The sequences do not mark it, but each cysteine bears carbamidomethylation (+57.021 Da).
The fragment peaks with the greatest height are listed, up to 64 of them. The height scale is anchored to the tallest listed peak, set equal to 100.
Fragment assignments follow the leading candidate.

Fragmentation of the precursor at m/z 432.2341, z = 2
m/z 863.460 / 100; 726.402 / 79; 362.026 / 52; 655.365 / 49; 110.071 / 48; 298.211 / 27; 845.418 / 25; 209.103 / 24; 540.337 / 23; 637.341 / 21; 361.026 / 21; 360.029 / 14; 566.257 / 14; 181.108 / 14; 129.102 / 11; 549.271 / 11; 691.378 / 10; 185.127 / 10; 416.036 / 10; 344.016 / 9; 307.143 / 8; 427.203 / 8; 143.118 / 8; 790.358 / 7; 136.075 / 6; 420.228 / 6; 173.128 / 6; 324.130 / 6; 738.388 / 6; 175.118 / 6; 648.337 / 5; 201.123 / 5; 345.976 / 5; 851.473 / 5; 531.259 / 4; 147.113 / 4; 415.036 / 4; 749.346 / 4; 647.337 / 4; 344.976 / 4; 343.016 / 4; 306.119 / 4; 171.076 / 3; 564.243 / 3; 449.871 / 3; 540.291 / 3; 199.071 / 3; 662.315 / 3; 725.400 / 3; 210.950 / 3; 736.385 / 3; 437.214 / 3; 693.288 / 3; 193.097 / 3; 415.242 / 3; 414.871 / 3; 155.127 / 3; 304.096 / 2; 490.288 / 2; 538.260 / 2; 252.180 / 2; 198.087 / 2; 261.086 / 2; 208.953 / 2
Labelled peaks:
110.071: immonium H
181.108: a2
185.127: y1
209.103: b2
298.211: y2
306.119: b3-H2O
324.130: b3
437.214: b4
538.260: a5
540.337: y4
566.257: b5
655.365: y5
726.402: y6
863.460: prec
Top candidate: HADLEIR(+10.01)
Probability correct: 99%
PTMs: a heavy SILAC label on R7
Chemical formula: C30[13C]6H60N8[15N]4O12
Theoretical neutral mass: 862.4536 Da
Error: +0.0 ppm
Share of listed intensity explained: 54%
Cleavages seen: 6 of 6
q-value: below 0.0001
Protein's organism: Homo sapiens
Neutral mass: 862.454 Da

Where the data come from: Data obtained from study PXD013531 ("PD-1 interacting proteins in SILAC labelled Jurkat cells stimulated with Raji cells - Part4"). Sample source (organism): Homo sapiens. Sample conditions: strain: Jurkat T cells with heavy-labelled Raji B cells; material: PD-1-OST affinity-purified complexes from cell lysate; extract: Strep-Tactin affinity purification. The digestion used trypsin. Instrument of acquisition: Orbitrap Fusion Lumos. Where isotope peaks gave a fragment's charge, it was converted to its singly charged m/z.